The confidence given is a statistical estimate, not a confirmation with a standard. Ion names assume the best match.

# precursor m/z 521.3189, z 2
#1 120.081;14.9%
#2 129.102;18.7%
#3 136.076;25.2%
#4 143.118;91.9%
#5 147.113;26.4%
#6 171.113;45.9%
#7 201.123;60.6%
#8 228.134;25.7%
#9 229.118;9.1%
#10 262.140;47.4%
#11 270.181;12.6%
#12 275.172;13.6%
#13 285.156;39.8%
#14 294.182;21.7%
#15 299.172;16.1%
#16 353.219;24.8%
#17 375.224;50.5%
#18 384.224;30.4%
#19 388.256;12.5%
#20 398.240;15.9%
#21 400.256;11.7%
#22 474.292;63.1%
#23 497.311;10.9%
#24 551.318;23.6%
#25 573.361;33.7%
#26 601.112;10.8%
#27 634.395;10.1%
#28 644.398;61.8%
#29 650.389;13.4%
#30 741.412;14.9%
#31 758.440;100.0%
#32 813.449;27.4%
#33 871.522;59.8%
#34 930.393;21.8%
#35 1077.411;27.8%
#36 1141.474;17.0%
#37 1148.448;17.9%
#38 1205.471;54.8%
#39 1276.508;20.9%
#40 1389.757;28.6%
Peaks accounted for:
ion	m/z
y1 +K	147.113
y2 +D	262.140
y3 +I	375.224
y4 +V	474.292
y5 +V	573.361
y6 +A	644.398
y7 +N	758.440
y8 +L	871.522
b2 +GL	171.113
b4 +LN	398.240
y1-H2O	129.102
y7-NH3	741.412
b6-NH3	551.318
b7-NH3	650.389
a2	143.118
int. ID-CO	201.123
int. LN	228.134
int. ID	229.118
int. AVV	270.181
int. NAV	285.156
int. LNA	299.172
int. NAVV	384.224
Rank 1: GLLNAVVIDK
Confidence: confident, 99%
Other contenders: none
Mods: none
Precursor error: +0.2 ppm
Share of listed intensity explained: 70%
Bond coverage: 8 of 9
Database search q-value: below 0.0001
Precursor neutral mass: 1040.623 Da

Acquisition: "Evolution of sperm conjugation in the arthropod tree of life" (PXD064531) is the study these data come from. Conditions of this sample: organism: Cuerna striata; material: spermatostyles (pooled from several males); extract: SDS-PAGE gel slice, in-gel tryptic digest; fraction: gel slice 2. Proteins were digested with trypsin. Instrument for these spectra: Orbitrap Fusion Lumos.